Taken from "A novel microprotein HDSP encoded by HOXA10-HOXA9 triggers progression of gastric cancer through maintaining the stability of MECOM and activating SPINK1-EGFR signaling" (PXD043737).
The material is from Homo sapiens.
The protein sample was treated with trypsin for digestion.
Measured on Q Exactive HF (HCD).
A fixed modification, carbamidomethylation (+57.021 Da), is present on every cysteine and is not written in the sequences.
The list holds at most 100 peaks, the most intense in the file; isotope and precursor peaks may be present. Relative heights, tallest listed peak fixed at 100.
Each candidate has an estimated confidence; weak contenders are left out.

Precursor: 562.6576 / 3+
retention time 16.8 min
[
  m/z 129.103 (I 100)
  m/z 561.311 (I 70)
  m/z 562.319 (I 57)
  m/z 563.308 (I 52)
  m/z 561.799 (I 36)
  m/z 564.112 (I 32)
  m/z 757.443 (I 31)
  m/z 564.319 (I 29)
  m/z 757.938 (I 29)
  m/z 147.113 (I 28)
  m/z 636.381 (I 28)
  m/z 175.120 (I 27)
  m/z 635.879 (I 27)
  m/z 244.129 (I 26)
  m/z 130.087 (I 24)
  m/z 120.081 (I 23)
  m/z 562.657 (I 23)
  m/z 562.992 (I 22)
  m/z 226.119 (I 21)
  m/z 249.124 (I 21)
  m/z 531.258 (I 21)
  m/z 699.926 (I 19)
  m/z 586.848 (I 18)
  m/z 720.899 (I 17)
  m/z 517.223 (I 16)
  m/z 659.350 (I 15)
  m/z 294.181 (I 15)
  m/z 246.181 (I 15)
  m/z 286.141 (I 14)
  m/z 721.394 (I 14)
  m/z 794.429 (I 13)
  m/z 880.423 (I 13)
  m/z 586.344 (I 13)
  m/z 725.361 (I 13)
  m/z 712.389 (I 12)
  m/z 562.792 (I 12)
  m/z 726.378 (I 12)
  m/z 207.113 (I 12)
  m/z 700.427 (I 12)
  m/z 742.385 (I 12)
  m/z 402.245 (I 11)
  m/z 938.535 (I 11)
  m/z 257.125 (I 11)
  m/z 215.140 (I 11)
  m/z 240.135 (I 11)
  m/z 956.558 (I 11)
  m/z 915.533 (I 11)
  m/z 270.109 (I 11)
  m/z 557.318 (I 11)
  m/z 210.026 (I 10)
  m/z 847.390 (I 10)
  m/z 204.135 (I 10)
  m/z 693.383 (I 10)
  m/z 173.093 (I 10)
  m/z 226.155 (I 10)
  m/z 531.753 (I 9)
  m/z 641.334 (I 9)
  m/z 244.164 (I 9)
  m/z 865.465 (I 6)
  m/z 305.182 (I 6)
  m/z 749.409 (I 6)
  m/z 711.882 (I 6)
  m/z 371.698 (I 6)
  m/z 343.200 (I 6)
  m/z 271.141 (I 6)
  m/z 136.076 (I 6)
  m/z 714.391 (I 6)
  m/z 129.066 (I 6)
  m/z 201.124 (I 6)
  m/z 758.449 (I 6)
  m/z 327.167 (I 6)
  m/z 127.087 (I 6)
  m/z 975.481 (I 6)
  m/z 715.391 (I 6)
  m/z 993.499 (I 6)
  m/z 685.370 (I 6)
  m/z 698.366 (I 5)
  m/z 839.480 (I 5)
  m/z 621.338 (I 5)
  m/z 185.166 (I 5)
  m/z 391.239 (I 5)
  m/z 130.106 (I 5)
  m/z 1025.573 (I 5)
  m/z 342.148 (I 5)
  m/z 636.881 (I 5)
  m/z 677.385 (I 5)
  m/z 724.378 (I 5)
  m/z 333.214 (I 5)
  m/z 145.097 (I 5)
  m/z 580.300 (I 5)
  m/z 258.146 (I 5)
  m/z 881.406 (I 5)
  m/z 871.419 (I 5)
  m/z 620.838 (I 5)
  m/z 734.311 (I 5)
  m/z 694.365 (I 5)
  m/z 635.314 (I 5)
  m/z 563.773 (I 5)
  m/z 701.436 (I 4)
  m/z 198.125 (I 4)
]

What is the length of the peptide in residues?
The peptide has 15 residues.

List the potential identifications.
- ATDKVSKPREQISVK (confidence 0.99)

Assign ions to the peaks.
147.113,y1
246.181,y2
333.214,y3
956.558,y8
586.344,y10(2+)
635.879,y11(2+)
699.926,y12(2+)
757.443,y13(2+)
173.093,b2
258.146,b5(2+)
620.838,b11(2+)
677.385,b12(2+)
720.899,b13(2+)
129.103,y1-18
130.087,y1-17
215.140,y4-17(2+)
343.200,y6-18(2+)
938.535,y8-18
270.109,b3-18
711.882,b13-18(2+)
145.097,a2
562.657,parent(3+)
130.106,y1-18 M+1
562.992,parent(3+) M+1
586.848,y10(2+) M+1
621.338,b11(2+) M+1
636.381,y11(2+) M+1
636.881,y11(2+) M+2
700.427,y12(2+) M+1

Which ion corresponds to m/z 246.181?
m/z 246.181 = y2; the last 2 residues (VK), charge 1+.

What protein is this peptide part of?
F-box only protein 30 (FBXO30, Q8TB52), residues 145 to 159.